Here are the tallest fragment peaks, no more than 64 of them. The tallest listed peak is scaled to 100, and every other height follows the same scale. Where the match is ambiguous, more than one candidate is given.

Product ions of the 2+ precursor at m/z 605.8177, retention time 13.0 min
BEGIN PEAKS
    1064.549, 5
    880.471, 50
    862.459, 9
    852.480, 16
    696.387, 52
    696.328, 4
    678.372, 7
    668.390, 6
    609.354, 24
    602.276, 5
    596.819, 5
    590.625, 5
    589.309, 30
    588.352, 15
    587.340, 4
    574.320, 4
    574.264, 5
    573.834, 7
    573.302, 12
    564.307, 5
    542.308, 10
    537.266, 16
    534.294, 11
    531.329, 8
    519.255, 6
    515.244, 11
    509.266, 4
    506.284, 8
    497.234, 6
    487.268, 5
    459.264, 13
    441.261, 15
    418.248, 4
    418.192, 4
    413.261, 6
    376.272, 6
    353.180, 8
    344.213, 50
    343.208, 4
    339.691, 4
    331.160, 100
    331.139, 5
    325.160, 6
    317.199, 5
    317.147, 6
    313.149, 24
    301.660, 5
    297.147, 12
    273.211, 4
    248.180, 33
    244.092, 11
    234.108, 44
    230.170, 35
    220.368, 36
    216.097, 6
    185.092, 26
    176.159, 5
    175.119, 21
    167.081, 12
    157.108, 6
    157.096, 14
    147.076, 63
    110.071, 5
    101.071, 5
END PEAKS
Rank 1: [TMT6plex]-NPPASPSPSQ 0.99
Mods: a TMT 6/10/11-plex tag on the N-terminus | Monoisotopic mass: 1209.6193 Da | Precursor mass error: +1.3 ppm | Matched intensity: 64% | Protein: Formylglycine-generating enzyme family protein (DQK91_00645, A0A6P1ZPN7) | Position in protein: 301-310 | Residues the ladder does not order: P3-A4
Fragment ions:
y3 331.160
y1 147.076
b5 696.387
b1 344.213
b7 880.471
y2 234.108
tag ion 230.170
int SP 185.092
y3-H2O 313.149
b4 609.354
int PPASPS 537.266
a7 852.480
b2 441.261
int SP-CO 157.096
int SP-H2O 167.081
y5 515.244
b7-H2O 862.459
int PPAS 353.180
b5-H2O 678.372
y5-H2O 497.234
a5 668.390
y2-H2O 216.097
b9 1064.549
y6 602.276
imm Q 101.071
y4 418.192

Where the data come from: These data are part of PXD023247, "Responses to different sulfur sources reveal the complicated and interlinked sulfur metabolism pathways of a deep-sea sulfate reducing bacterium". Origin (species): Oceanidesulfovibrio marinus. Conditions of this sample: run type: fraction series; strain: CS1; material: cells. Proteins were proteolysed with trypsin. Instrument = Q Exactive Plus; fragmentation = HCD.